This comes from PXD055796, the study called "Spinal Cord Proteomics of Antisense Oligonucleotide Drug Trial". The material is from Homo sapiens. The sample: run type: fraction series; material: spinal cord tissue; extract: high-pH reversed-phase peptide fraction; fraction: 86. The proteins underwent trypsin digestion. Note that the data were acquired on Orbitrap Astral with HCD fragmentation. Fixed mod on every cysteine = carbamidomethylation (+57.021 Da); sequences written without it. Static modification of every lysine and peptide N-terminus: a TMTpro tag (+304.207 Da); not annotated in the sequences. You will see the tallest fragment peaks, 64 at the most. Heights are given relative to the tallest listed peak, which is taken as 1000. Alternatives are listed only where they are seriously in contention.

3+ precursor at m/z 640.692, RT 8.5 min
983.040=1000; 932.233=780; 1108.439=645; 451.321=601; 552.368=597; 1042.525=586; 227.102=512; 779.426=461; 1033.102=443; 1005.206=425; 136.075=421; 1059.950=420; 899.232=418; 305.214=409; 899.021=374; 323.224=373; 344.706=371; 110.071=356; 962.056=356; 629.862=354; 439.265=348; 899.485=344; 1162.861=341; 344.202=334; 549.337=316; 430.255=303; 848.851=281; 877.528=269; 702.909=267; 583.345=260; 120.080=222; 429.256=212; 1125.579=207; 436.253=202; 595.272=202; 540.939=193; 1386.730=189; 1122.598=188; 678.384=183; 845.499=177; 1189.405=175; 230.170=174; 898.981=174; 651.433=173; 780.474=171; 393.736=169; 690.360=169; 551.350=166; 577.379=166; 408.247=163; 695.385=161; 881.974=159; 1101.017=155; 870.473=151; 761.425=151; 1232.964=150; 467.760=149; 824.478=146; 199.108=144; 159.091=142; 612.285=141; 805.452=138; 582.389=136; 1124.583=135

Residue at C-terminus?
Lysine, i.e. K.

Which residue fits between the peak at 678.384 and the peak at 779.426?
Observed 101.042, residue mass 101.048, matched to threonine (T).

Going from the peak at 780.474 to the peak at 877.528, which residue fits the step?
A residue mass of 97.053, that of proline (P), matches the observed gap of 97.054.

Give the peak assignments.
- 451.321: y(1)
- 552.368: y(2)
- 651.433: y(3)
- 780.474: y(4)
- 877.528: y(5)
- 439.265: y(5)^2
- 436.253: b(1)
- 549.337: b(2)
- 678.384: b(3)
- 779.426: b(4)
- 761.425: b(4)-H2O
- 136.075: imm Y
- 305.214: cleaved tag

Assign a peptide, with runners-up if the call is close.
MLETYTPEVTK
Chance of being right: 0.99
Next best: -

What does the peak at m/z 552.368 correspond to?
The ion at m/z 552.368 is y(2), corresponding to the last 2 residues (TK), charge 1+.

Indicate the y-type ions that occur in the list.
y1, y2, y3, y4 and y5.

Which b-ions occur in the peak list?
b1, b2, b3 and b4.

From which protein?
Exportin-7 (XPO7, Q9UIA9), residues 401 to 411.